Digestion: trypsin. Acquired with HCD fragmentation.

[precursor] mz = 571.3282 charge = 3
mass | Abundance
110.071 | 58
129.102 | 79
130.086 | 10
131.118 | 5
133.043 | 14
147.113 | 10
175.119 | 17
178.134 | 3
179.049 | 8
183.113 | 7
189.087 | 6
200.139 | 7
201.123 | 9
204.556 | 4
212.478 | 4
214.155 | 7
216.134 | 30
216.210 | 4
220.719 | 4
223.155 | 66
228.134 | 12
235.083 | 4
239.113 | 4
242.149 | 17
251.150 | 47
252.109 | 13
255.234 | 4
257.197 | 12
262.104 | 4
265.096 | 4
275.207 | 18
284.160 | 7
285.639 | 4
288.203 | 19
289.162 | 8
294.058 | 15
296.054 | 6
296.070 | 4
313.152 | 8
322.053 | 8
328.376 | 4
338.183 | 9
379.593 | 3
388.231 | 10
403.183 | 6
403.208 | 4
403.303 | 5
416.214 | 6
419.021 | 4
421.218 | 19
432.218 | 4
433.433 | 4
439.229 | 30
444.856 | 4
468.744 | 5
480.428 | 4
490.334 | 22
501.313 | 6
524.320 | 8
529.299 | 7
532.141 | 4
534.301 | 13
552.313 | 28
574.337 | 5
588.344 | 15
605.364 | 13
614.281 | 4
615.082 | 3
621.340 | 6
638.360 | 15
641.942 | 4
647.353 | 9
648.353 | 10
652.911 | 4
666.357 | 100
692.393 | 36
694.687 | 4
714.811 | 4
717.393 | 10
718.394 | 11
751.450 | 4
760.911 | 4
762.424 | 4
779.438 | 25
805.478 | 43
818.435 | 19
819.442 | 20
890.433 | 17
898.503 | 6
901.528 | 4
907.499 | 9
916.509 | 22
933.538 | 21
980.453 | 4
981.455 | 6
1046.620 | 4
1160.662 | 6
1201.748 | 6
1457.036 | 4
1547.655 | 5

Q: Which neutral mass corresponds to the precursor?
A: By the relation M = (m/z − 1.00728) × 3, M is 1710.963 Da.

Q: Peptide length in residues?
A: 15 amino acid residues.

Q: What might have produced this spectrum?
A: {"HISTLNIQLSDSKKK": "99%"}

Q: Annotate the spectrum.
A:
b6	666.357
y1-H2O	129.102
a2	223.155
immonium H	110.071
b2	251.150
y7	805.478
y6	692.393
internal SK	216.134
b4	439.229
b5	552.313
b7	779.438
y8-NH3	916.509
y4	490.334
y8	933.538
b4-H2O	421.218
y2	275.207
internal IQ	242.149
a6	638.360
b5-H2O	534.301
y5	605.364
internal LN	228.134
y2-H2O	257.197
y1-NH3	130.086
b6-H2O	648.353
y1	147.113
b8	907.499
b3	338.183
internal IS	201.123
a5	524.320
internal LN-CO	200.139
internal IQ-CO	214.155
internal IS-H2O	183.113
internal STLN	416.214
internal LSDS	403.183
y10	1160.662
internal ST	189.087
y3	403.303
y9	1046.620
a7	751.450

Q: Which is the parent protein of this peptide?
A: Myosin-11 (MYH11, P35749), residues 1365 to 1379.

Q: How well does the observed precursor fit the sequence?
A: Expected m/z 571.3282; deviation 0.0 ppm.

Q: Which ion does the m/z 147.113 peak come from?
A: That peak, m/z 147.113, is y1: the last residue (K), charge 1+.